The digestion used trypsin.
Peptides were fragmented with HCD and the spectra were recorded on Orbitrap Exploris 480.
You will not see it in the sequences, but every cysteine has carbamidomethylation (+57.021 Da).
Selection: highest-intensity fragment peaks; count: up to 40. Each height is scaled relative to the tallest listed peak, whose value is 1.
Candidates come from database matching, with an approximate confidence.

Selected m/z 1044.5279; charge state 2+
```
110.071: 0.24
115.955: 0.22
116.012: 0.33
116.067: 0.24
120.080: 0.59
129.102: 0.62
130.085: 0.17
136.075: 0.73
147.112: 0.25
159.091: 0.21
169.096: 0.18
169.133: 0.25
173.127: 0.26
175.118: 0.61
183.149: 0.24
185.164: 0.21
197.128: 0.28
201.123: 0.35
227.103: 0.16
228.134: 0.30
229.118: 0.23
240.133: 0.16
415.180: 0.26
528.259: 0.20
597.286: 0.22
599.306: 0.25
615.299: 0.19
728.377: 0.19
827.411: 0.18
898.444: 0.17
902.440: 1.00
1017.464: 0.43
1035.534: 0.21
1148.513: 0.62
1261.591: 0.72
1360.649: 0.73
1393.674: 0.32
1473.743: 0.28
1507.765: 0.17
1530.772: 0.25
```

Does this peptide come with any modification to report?
No.

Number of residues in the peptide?
Its length is 19 residues.

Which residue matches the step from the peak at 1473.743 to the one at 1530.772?
It works out to 57.029, which fits glycine (G) (residue mass 57.021).

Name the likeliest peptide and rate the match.
1. SLLDEGIVLMDGPQGTTWR	firm

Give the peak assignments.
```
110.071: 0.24 ?
115.955: 0.22 ?
116.012: 0.33 ?
116.067: 0.24 ?
120.080: 0.59 ?
129.102: 0.62 ?
130.085: 0.17 ?
136.075: 0.73 ?
147.112: 0.25 ?
159.091: 0.21 imm. W
169.096: 0.18 ?
169.133: 0.25 ?
173.127: 0.26 a2
175.118: 0.61 y1
183.149: 0.24 ?
185.164: 0.21 ?
197.128: 0.28 ?
201.123: 0.35 b2
227.103: 0.16 ?
228.134: 0.30 ?
229.118: 0.23 int. LD
240.133: 0.16 ?
415.180: 0.26 int. LDEG
528.259: 0.20 ?
597.286: 0.22 b6-H2O
599.306: 0.25 ?
615.299: 0.19 b6
728.377: 0.19 b7
827.411: 0.18 y7-H2O
898.444: 0.17 ?
902.440: 1.00 y8
1017.464: 0.43 y9
1035.534: 0.21 precursor-H2O++
1148.513: 0.62 y10
1261.591: 0.72 y11
1360.649: 0.73 y12
1393.674: 0.32 ?
1473.743: 0.28 y13
1507.765: 0.17 b15-H2O
1530.772: 0.25 y14
```

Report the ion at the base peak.
The ion y8 gives the peak at m/z 902.440; it corresponds to the last 8 residues (GPQGTTWR), charge 1+.

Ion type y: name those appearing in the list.
y1, y8, y9, y10, y11, y12, y13 and y14.

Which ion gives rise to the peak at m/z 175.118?
m/z 175.118 = y1; the last residue (R), charge 1+.